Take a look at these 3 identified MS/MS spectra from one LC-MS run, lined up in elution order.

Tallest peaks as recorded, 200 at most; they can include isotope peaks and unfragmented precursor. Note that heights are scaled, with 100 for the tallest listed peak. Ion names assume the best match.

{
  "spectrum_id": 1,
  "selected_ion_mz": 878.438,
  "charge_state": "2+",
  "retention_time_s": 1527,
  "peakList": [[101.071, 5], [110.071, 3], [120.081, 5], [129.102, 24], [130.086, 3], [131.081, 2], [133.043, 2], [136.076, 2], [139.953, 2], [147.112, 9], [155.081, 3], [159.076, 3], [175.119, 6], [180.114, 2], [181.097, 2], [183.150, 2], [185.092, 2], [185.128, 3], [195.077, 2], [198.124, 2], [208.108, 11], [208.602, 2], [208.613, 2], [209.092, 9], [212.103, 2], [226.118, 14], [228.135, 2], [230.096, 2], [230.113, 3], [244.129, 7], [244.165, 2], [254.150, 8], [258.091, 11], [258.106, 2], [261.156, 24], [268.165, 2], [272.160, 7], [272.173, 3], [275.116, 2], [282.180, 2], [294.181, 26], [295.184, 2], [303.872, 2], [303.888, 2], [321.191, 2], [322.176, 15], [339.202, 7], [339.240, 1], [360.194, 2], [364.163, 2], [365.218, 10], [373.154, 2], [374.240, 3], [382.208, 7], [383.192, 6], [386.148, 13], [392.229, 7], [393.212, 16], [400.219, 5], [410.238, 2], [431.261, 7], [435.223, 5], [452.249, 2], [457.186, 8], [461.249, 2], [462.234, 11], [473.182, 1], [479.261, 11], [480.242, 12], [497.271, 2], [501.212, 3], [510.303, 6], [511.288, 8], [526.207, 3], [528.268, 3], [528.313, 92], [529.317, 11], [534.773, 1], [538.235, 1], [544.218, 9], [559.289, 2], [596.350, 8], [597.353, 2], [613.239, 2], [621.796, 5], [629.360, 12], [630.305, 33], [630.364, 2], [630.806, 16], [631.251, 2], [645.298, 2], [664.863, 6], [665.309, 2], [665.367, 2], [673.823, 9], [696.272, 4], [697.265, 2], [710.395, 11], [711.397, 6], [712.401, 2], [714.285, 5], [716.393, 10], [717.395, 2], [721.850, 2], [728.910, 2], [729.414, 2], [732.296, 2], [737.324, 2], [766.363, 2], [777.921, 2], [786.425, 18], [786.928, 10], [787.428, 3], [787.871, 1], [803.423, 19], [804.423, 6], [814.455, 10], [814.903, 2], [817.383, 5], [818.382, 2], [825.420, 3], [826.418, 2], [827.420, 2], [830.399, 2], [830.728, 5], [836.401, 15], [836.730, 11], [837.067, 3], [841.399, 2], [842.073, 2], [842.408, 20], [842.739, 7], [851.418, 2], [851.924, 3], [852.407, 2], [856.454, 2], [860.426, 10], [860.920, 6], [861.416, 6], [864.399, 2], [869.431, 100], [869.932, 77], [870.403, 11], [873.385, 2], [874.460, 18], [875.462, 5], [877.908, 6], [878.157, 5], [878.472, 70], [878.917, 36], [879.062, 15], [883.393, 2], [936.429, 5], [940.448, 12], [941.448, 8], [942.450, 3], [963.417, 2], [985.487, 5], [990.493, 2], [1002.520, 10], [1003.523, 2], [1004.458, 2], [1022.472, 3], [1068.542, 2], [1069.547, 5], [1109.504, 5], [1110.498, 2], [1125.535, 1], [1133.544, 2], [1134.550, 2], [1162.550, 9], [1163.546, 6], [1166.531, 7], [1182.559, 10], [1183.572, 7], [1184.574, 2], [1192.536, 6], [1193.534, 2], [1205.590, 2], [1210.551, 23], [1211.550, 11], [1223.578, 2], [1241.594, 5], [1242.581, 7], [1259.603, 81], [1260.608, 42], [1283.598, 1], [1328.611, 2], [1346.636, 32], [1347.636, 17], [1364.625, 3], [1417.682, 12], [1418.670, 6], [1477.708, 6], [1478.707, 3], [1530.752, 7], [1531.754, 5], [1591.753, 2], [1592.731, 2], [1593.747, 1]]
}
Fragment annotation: 147.112 = y1 +K, 261.156 = y2 +N, 374.240 = y3 +L, 431.261 = y4 +G, 528.313 = y5 +P, 629.360 = y6 +T, 716.393 = y7 +S, 803.423 = y8 +S, 874.460 = y9 +A, 1002.520 = y10 +Q, 1162.550 = y11 +C[Carbamidomethyl], 1259.603 = y12 +P, 630.305 = y12^2+, 1346.636 = y13 +S, 673.823 = y13^2+, 1417.682 = y14 +A, 1530.752 = y15 +L, 226.118 = b2 +QP, 339.202 = b3 +L, 410.238 = b4 +A, 497.271 = b5 +S, 129.102 = y1-H2O, 130.086 = y1-NH3, 244.129 = y2-NH3, 511.288 = y5-NH3, 856.454 = y9-H2O, 985.487 = y10-NH3, 1241.594 = y12-H2O, 1242.581 = y12-NH3, 621.796 = y12-NH3^2+, 665.309 = y13-NH3^2+, 208.108 = b2-H2O, 209.092 = b2-NH3, 321.191 = b3-H2O, 322.176 = b3-NH3, 392.229 = b4-H2O, 393.212 = b4-NH3, 479.261 = b5-H2O, 480.242 = b5-NH3, 737.324 = b7-NH3, 864.399 = b8-H2O, 936.429 = b9-NH3, 1022.472 = b10-H2O, 1109.504 = b11-H2O, 1210.551 = b12-H2O, 1364.625 = b14-H2O, 1477.708 = b15-H2O, 1591.753 = b16-H2O, 1592.731 = b16-NH3, 101.071 = a1, 198.124 = a2, 869.431 = prec-H2O^2+, 131.081 = int AS-CO, 155.081 = int PG, 159.076 = int AS, 185.092 = int SP, 185.128 = int LA, 228.135 = int LN, 230.096 = int PC[Carbamidomethyl]-CO, 254.150 = int LAS-H2O, 258.091 = int PC[Carbamidomethyl], 268.165 = int PGL, 272.160 = int LAS, 282.180 = int PLA, 382.208 = int PGLN, 386.148 = int PC[Carbamidomethyl]Q, 457.186 = int PC[Carbamidomethyl]QA, 473.182 = int SPC[Carbamidomethyl]Q, 544.218 = int PC[Carbamidomethyl]QAS, 631.251 = int PC[Carbamidomethyl]QASS, 133.043 = imm C(cam), 529.317 = y5 isotope, 630.364 = y6 isotope, 630.806 = y12^2+ isotope, 717.395 = y7 isotope, 804.423 = y8 isotope, 869.932 = prec-H2O^2+ isotope, 875.462 = y9 isotope, 1003.523 = y10 isotope, 1110.498 = b11-H2O isotope, 1163.546 = y11 isotope, 1211.550 = b12-H2O isotope, 1260.608 = y12 isotope, 1347.636 = y13 isotope, 1478.707 = b15-H2O isotope, 1531.754 = y15 isotope, 1593.747 = b16-NH3 isotope
Candidates, best first:
#1 QPLASPC[Carbamidomethyl]QASSTPGLNK (almost certain, 99%)

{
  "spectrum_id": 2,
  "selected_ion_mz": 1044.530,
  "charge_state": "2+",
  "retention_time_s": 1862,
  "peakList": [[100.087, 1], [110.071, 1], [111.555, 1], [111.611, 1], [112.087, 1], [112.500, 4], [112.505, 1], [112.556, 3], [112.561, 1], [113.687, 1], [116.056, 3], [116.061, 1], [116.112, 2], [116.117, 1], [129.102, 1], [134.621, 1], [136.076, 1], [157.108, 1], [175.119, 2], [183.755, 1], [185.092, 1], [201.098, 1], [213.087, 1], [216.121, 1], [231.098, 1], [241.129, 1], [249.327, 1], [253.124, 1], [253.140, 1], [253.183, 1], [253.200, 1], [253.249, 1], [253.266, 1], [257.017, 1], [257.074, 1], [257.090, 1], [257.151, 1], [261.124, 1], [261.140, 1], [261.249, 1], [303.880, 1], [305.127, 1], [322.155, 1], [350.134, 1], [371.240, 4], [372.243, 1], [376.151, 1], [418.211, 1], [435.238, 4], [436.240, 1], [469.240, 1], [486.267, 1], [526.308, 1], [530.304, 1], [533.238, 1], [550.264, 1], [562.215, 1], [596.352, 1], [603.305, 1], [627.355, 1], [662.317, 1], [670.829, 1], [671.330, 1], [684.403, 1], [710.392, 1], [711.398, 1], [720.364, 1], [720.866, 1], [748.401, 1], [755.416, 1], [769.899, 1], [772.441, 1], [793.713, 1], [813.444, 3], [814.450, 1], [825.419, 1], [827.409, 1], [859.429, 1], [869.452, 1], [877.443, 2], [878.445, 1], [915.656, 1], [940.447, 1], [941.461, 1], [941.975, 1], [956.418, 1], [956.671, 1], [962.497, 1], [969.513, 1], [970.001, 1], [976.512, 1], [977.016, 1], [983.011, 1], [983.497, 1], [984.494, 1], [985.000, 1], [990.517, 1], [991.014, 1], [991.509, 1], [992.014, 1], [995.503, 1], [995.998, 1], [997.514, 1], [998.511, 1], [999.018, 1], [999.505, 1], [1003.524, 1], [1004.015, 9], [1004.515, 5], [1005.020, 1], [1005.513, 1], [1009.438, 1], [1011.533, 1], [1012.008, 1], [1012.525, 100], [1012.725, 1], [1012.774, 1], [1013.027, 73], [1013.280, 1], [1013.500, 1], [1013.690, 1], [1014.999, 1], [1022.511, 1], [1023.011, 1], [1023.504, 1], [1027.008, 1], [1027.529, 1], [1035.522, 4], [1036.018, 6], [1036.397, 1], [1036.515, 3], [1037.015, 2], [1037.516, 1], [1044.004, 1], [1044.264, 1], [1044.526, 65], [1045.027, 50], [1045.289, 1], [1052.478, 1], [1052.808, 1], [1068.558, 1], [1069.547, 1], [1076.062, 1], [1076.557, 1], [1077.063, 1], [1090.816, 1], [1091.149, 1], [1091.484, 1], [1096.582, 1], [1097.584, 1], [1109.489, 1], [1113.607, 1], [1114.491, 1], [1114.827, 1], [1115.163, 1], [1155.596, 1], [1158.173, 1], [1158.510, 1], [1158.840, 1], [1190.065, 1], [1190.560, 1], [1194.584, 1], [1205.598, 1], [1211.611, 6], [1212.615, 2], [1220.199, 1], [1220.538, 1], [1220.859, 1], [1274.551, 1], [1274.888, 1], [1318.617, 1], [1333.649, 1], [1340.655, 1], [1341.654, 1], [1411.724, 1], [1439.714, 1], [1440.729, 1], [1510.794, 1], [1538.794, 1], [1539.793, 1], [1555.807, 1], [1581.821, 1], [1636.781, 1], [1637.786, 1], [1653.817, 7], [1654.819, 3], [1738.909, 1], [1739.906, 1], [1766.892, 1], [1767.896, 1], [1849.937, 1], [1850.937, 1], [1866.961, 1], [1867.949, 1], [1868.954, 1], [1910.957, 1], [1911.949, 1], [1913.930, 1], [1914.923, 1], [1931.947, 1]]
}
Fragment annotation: 175.119 = y1 +R, 322.155 = y2 +M[Oxidation], 435.238 = y3 +I, 550.264 = y4 +D, 748.401 = y6 +VV, 877.443 = y7 +E, 1333.649 = y11, 1931.947 = y16, 526.308 = b4, 627.355 = b5 +T, 755.416 = b6 +Q, 869.452 = b7 +N, 997.514 = b8 +Q, 1096.582 = b9 +V, 1211.611 = b10 +D, 1340.655 = b11 +E, 670.829 = b11^2+, 1439.714 = b12 +V, 720.364 = b12^2+, 1538.794 = b13 +V, 769.899 = b13^2+, 1653.817 = b14 +D, 827.409 = b14^2+, 1766.892 = b15 +I, 1913.930 = b16 +M[Oxidation], 157.108 = y1-H2O, 305.127 = y2-NH3, 371.240 = y3-CH4SO, 418.211 = y3-NH3, 486.267 = y4-CH4SO, 533.238 = y4-NH3, 684.403 = y6-CH4SO, 813.444 = y7-CH4SO, 859.429 = y7-H2O, 1155.596 = y10-CH4SO, 1867.949 = y16-CH4SO, 1194.584 = b10-NH3, 662.317 = b11-NH3^2+, 1636.781 = b14-NH3, 1849.937 = b16-CH4SO, 1411.724 = a12, 1510.794 = a13, 1738.909 = a15, 1012.525 = prec-CH4SO^2+, 1035.522 = prec-H2O^2+, 1036.018 = prec-NH3^2+, 1044.526 = prec^2+, 112.087 = imm R-NH3, 372.243 = y3-CH4SO isotope, 436.240 = y3 isotope, 671.330 = b11^2+ isotope, 720.866 = b12^2+ isotope, 814.450 = y7-CH4SO isotope, 878.445 = y7 isotope, 998.511 = b8 isotope, 1013.027 = prec-CH4SO^2+ isotope, 1036.515 = prec-NH3^2+ isotope, 1037.015 = prec-NH3^2+ 2nd isotope, 1037.516 = prec-NH3^2+ 3rd isotope, 1045.027 = prec^2+ isotope, 1097.584 = b9 isotope, 1212.615 = b10 isotope, 1341.654 = b11 isotope, 1440.729 = b12 isotope, 1539.793 = b13 isotope, 1637.786 = b14-NH3 isotope, 1654.819 = b14 isotope, 1739.906 = a15 isotope, 1767.896 = b15 isotope, 1850.937 = b16-CH4SO isotope, 1868.954 = y16-CH4SO isotope, 1914.923 = b16 isotope
Candidates, best first:
#1 RLQQTQNQVDEVVDIM[Oxidation]R (highly likely, 90%)

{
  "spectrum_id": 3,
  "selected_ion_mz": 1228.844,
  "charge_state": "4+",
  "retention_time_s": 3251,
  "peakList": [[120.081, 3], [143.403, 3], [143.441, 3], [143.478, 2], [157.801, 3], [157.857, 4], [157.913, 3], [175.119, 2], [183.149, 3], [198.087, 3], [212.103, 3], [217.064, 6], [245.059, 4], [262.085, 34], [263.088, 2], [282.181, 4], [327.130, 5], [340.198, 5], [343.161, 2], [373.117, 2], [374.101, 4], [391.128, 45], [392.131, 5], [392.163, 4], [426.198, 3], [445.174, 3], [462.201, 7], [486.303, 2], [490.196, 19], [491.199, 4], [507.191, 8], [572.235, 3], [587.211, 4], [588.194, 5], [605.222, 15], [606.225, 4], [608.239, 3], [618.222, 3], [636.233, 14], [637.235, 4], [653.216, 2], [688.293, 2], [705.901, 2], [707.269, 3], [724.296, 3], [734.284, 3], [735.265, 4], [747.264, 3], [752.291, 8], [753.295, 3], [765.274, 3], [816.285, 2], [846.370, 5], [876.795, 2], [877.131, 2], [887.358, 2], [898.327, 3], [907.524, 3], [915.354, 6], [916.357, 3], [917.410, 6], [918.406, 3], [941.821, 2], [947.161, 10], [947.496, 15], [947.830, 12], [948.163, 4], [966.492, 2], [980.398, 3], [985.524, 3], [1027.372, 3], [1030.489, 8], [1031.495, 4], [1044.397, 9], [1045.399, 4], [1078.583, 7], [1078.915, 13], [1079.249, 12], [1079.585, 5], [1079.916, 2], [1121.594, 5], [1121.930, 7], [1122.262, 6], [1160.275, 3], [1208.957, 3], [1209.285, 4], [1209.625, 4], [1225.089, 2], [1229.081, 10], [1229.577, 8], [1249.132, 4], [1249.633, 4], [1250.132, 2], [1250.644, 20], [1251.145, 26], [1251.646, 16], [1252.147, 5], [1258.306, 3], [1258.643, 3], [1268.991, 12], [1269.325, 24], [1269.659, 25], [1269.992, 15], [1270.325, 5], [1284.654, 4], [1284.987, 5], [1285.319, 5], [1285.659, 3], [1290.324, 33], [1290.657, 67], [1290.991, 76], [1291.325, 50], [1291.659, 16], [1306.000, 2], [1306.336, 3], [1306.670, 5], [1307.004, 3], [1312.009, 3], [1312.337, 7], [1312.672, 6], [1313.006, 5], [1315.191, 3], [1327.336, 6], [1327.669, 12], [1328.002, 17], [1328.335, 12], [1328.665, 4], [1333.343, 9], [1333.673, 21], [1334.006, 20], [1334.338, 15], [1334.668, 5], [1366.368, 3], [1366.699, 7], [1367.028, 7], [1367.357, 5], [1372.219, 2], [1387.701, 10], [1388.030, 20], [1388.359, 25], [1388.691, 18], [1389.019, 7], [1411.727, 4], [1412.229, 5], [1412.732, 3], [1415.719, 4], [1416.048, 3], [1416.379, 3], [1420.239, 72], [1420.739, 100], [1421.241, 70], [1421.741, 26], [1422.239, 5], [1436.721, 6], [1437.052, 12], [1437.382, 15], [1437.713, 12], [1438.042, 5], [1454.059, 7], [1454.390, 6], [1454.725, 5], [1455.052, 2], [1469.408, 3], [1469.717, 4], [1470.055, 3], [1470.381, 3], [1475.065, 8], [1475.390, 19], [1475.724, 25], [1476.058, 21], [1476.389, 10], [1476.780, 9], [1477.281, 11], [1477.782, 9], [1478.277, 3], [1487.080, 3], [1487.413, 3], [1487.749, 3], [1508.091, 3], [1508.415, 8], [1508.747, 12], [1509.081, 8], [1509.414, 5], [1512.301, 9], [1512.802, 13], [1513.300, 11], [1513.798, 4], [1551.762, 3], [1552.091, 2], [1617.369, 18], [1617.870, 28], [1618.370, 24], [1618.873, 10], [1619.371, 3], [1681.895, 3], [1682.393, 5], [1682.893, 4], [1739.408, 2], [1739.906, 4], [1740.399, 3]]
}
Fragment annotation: 175.119 = y1 +R, 486.303 = y4 +PTL, 907.524 = y7 +HQR, 705.901 = y11^2+, 1250.644 = y20^2+, 876.795 = y21^3+ +K, 1420.239 = y23^2+ +PN, 947.161 = y23^3+, 1476.780 = y24^2+ +I, 1512.301 = y25^2+ +A, 1617.369 = y27^2+ +PI, 1078.583 = y27^3+, 1681.895 = y28^2+ +E, 1121.594 = y28^3+, 1739.408 = y29^2+ +D, 1208.957 = y30^3+ +M[Oxidation], 1290.324 = y32^3+ +PF, 1333.343 = y33^3+ +E, 1387.701 = y34^3+ +Y, 1436.721 = y35^3+ +F, 1475.065 = y36^3+ +D, 1508.091 = y37^3+ +V, 262.085 = b2 +M[Oxidation]N, 391.128 = b3 +E, 490.196 = b4 +V, 605.222 = b5 +D, 752.291 = b6 +F, 915.354 = b7 +Y, 1044.397 = b8 +E, 1411.727 = y23-NH3^2+, 198.087 = b2-CH4SO, 245.059 = b2-NH3, 327.130 = b3-CH4SO, 373.117 = b3-H2O, 374.101 = b3-NH3, 426.198 = b4-CH4SO, 587.211 = b5-H2O, 588.194 = b5-NH3, 688.293 = b6-CH4SO, 734.284 = b6-H2O, 735.265 = b6-NH3, 898.327 = b7-NH3, 980.398 = b8-CH4SO, 1027.372 = b8-NH3, 462.201 = a4, 724.296 = a6, 887.358 = a7, 212.103 = int PN, 282.181 = int PIA, 340.198 = int PNK, 343.161 = int NEV, 392.163 = int PFM[Oxidation], 507.191 = int PFM[Oxidation]D, 636.233 = int PFM[Oxidation]DE, 120.081 = imm F, 263.088 = b2 isotope, 392.131 = b3 isotope, 491.199 = b4 isotope, 606.225 = b5 isotope, 637.235 = int PFM[Oxidation]DE isotope, 753.295 = b6 isotope, 877.131 = y21^3+ isotope, 916.357 = b7 isotope, 947.496 = y23^3+ isotope, 947.830 = y23^3+ 2nd isotope, 948.163 = y23^3+ 3rd isotope, 1045.399 = b8 isotope, 1078.915 = y27^3+ isotope, 1079.249 = y27^3+ 2nd isotope, 1079.585 = y27^3+ 3rd isotope, 1121.930 = y28^3+ isotope, 1122.262 = y28^3+ 2nd isotope, 1209.285 = y30^3+ isotope, 1209.625 = y30^3+ 2nd isotope, 1251.145 = y20^2+ isotope, 1251.646 = y20^2+ 2nd isotope, 1252.147 = y20^2+ 3rd isotope, 1290.657 = y32^3+ isotope, 1290.991 = y32^3+ 2nd isotope, 1291.325 = y32^3+ 3rd isotope, 1333.673 = y33^3+ isotope, 1334.006 = y33^3+ 2nd isotope, 1334.338 = y33^3+ 3rd isotope, 1388.030 = y34^3+ isotope, 1388.359 = y34^3+ 2nd isotope, 1388.691 = y34^3+ 3rd isotope, 1412.229 = y23-NH3^2+ isotope, 1412.732 = y23-NH3^2+ 2nd isotope, 1420.739 = y23^2+ isotope, 1421.241 = y23^2+ 2nd isotope, 1421.741 = y23^2+ 3rd isotope, 1437.052 = y35^3+ isotope, 1437.382 = y35^3+ 2nd isotope, 1437.713 = y35^3+ 3rd isotope, 1475.390 = y36^3+ isotope, 1475.724 = y36^3+ 2nd isotope, 1476.058 = y36^3+ 3rd isotope, 1477.281 = y24^2+ isotope, 1477.782 = y24^2+ 2nd isotope, 1478.277 = y24^2+ 3rd isotope, 1508.415 = y37^3+ isotope, 1508.747 = y37^3+ 2nd isotope, 1509.081 = y37^3+ 3rd isotope, 1512.802 = y25^2+ isotope, 1513.300 = y25^2+ 2nd isotope, 1513.798 = y25^2+ 3rd isotope, 1617.870 = y27^2+ isotope, 1618.370 = y27^2+ 2nd isotope, 1618.873 = y27^2+ 3rd isotope, 1682.393 = y28^2+ isotope, 1682.893 = y28^2+ 2nd isotope, 1739.906 = y29^2+ isotope, 1740.399 = y29^2+ 2nd isotope
Candidates, best first:
#1 M[Oxidation]NEVDFYEPFM[Oxidation]DEPIAIPNKPYTEEELVEFVKEHQRPTLR (almost certain, 99%)

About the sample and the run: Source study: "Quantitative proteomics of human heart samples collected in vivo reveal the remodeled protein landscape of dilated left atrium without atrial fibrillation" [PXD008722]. Species sampled: Homo sapiens. Conditions of this sample: material: right atrium biopsy; clinical group: mitral valve regurgitation; fraction: 8. Proteins were subjected to digestion with trypsin. The instrument in this experiment was Q Exactive; ions were fragmented by HCD.